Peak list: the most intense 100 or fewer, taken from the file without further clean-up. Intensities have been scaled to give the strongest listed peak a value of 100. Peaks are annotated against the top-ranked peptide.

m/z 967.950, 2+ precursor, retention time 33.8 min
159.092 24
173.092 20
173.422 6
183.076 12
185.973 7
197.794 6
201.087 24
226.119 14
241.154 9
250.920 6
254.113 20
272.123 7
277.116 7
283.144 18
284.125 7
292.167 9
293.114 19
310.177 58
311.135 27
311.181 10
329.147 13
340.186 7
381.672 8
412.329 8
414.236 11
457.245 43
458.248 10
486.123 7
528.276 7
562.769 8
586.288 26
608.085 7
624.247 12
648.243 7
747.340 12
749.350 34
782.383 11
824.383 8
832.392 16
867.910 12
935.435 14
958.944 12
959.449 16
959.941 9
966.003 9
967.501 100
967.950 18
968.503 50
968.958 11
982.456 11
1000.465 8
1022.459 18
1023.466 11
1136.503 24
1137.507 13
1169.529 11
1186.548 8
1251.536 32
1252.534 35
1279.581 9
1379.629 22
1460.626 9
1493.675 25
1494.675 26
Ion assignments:
310.177  y2 +YK
457.245  y3 +F
586.288  y4 +E
749.350  y5 +Y
935.435  y6 +W
1022.459  y7 +S
1136.503  y8 +N
1251.536  y9 +D
1379.629  y10 +K
1493.675  y11 +N
747.340  y11^2+
832.392  y13^2+ +GL
867.910  y14^2+ +A
201.087  b2 +EA
272.123  b3 +A
329.147  b4 +G
1000.465  b10
1186.548  b11 +W
292.167  y2-H2O
183.076  b2-H2O
254.113  b3-H2O
311.135  b4-H2O
982.456  b10-H2O
1169.529  b11-NH3
173.092  a2
958.944  p-H2O^2+
967.950  p^2+
277.116  int(EF)
293.114  int(YE)
159.092  W immonium
311.181  y2 isotope
458.248  y3 isotope
959.449  p-H2O^2+ isotope
1023.466  y7 isotope
1137.507  y8 isotope
1252.534  y9 isotope
1494.675  y11 isotope
Assignment: EAAGLNKDNSWYEFYK (high)
Modifications: none; Molecular formula: C89H123N21O28; Monoisotopic mass: 1933.8846 Da; Matched intensity: 66%; From protein: Uncharacterized protein (Fjoh_2059, A5FI83); Location: 831-846; Residues the ladder does not order: E1-A2, Y15-K16

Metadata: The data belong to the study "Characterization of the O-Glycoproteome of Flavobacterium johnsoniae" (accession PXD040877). The sample comes from Flavobacterium johnsoniae UW101. Experimental condition: strain: UW101; extract: SDS-PAGE gel bands, trypsin digest. Proteolytic enzyme: trypsin. Analysis was carried out on Orbitrap Fusion Lumos.